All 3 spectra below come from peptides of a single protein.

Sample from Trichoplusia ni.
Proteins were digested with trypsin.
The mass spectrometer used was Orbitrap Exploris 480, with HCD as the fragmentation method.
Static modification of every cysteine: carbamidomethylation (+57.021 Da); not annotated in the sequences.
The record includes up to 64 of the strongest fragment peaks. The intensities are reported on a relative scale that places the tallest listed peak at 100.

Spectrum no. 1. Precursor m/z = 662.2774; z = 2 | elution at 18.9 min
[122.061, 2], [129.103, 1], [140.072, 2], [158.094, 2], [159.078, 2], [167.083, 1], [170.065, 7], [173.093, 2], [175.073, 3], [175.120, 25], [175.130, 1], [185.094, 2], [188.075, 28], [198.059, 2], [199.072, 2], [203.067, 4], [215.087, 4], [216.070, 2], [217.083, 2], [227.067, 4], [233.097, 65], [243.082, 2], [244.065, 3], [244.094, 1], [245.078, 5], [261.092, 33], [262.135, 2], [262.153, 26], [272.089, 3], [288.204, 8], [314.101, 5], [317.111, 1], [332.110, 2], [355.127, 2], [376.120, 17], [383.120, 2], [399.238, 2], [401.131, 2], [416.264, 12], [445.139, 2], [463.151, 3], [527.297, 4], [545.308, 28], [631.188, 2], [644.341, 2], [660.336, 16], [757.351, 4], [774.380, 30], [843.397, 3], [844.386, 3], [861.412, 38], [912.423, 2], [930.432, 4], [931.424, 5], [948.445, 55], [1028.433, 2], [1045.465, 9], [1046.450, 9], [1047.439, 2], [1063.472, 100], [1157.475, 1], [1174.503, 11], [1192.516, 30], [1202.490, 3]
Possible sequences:
- MEDSSNDEQIR | 0.99
Fragment matches:
158.094 → y1-NH3
175.073 → internal SS
175.120 → y1
203.067 → internal DS
217.083 → internal ED-CO
227.067 → internal ED-H2O
233.097 → a2
243.082 → b2-H2O
245.078 → internal ED
261.092 → b2
288.204 → y2
314.101 → internal EDS-H2O
317.111 → internal SND
332.110 → internal EDS
376.120 → b3
399.238 → y3-NH3
416.264 → y3
445.139 → b4-H2O
463.151 → b4
527.297 → y4-H2O
545.308 → y4
660.336 → y5
757.351 → y6-NH3
774.380 → y6
843.397 → y7-H2O
844.386 → y7-NH3
861.412 → y7
930.432 → y8-H2O
931.424 → y8-NH3
948.445 → y8
1045.465 → y9-H2O
1046.450 → y9-NH3
1063.472 → y9
1174.503 → y10-H2O
1192.516 → y10

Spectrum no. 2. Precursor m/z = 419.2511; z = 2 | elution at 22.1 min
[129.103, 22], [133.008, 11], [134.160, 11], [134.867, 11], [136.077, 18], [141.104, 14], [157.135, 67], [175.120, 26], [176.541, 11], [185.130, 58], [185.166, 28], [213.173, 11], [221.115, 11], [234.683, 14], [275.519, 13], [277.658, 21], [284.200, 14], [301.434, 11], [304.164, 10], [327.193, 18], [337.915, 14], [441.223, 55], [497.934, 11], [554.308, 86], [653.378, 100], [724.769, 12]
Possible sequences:
- ALVLHER | 0.99
Fragment matches:
157.135 → a2
175.120 → y1
185.130 → b2
277.658 → y4++
284.200 → b3
304.164 → y2
327.193 → y5++
441.223 → y3
554.308 → y4
653.378 → y5

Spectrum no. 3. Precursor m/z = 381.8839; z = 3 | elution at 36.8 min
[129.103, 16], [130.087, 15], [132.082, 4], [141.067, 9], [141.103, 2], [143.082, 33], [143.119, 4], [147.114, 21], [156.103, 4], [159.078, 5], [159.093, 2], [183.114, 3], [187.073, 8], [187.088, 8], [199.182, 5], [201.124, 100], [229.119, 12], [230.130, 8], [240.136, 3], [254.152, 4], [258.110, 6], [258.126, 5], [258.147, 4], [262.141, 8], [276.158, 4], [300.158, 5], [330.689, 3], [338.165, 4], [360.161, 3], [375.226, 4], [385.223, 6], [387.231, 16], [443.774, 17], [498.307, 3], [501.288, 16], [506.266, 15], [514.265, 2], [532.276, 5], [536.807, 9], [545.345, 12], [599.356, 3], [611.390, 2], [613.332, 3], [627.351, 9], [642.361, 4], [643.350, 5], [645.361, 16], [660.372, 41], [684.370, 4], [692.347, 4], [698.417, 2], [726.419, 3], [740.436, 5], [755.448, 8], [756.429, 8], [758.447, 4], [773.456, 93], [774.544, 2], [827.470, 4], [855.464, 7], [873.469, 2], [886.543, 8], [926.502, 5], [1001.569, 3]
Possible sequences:
- AADILDRIEK | 0.99
Fragment matches:
129.103 → y1-H2O
130.087 → y1-NH3
143.082 → b2
147.114 → y1
159.078 → internal AD-CO
187.073 → internal AD
201.124 → internal DI-CO
229.119 → internal DI
258.110 → b3
258.147 → y2-H2O
276.158 → y2
300.158 → internal ADI
330.689 → y5++
385.223 → internal LDR
387.231 → y6++
443.774 → y7++
498.307 → internal ILDR
501.288 → y8++
514.265 → internal DRIE
536.807 → y9++
545.345 → y4
642.361 → y5-H2O
643.350 → y5-NH3
660.372 → y5
755.448 → y6-H2O
756.429 → y6-NH3
773.456 → y6
886.543 → y7
1001.569 → y8

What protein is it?
Pre-mRNA-processing factor 39 isoform X1 (LOC113504863, A0A7E5WSK8).

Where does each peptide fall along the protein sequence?
MEDSSNDEQIR (186-196), ALVLHER (678-684), AADILDRIEK (752-761).

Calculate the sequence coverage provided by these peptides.
3% of the protein: 28 of 1007 residues.